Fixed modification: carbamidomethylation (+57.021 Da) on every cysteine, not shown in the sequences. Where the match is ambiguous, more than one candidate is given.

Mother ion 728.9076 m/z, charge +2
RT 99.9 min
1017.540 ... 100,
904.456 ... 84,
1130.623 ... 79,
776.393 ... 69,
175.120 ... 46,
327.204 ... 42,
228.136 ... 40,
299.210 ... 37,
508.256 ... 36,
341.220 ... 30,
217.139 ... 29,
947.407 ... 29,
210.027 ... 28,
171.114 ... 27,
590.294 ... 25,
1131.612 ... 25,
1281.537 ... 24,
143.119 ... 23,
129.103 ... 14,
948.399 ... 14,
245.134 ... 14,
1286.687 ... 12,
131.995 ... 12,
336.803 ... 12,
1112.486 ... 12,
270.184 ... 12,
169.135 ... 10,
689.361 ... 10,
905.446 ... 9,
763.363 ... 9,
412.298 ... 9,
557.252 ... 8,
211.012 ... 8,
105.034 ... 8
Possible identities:
1. AVGVILQSVAEQSR: 0.99
Mods: none
Formula: C62H109N19O21
Mass error: -2.7 ppm
Cleavages seen: 9 of 13
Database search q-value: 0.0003
Precursor neutral mass: 1455.801 Da
Order not shown by the fragments: A1-V2, A10-S13
Fragment assignments: 1017.540 y9; 904.456 y8; 1130.623 y10; 776.393 y7; 175.120 y1; 327.204 b4; 228.136 b3; 299.210 a4; 171.114 b2; 590.294 y5; 143.119 a2; 270.184 internal GVI; 689.361 y6

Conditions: The study's record names Leishmania tarentolae and Trypanosoma cruzi strain CL Brener. Proteins were subjected to digestion with trypsin. Spectra from Q Exactive.